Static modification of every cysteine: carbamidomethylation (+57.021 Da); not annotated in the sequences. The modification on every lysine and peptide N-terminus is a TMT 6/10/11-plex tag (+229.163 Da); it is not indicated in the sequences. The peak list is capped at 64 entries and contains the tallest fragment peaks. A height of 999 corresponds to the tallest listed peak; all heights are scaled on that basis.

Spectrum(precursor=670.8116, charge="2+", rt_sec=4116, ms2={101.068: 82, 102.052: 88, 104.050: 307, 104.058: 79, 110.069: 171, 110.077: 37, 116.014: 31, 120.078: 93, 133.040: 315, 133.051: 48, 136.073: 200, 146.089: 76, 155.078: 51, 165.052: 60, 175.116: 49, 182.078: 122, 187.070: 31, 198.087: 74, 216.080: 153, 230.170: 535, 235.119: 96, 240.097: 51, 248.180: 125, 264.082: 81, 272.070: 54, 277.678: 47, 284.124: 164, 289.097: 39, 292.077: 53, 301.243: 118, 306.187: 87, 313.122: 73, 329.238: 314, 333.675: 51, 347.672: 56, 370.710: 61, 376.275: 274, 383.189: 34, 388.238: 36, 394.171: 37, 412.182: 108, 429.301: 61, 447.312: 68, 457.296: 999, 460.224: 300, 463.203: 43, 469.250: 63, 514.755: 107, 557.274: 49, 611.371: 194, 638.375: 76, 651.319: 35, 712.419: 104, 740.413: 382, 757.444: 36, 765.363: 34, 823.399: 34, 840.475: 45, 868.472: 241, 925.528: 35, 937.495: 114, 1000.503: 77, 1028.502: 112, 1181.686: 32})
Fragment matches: y2 +MY at 313.122; b1 +V at 329.238; b2 +Q at 457.296; b4 +PG at 611.371; b5 +E at 740.413; b6 +Q at 868.472; b7 +C at 1028.502; a1 at 301.243; a2 at 429.301; a5 at 712.419; a6 at 840.475; a7 at 1000.503; int(GE) at 187.070; int(CM-CO) at 264.082; int(PGE) at 284.124; int(QC) at 289.097; int(CM) at 292.077; int(QPGE) at 412.182; whole tag at 230.170
Rank 1: VQPGEQCMY - near certain, 99%
Mods: only the fixed ones; Elemental formula: C54[13C]4H90N13[15N]O18S2; Calculated mass: 1339.6103 Da; Mass error: -1.3 ppm; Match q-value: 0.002; Taxon: Bos taurus; Order taken from the database: P3-G4, M8-Y9

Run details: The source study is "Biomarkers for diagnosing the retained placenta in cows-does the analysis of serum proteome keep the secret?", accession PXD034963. The sample analysed here came from Bos taurus. Enzyme used for proteolysis: trypsin. Acquisition instrument: Q Exactive.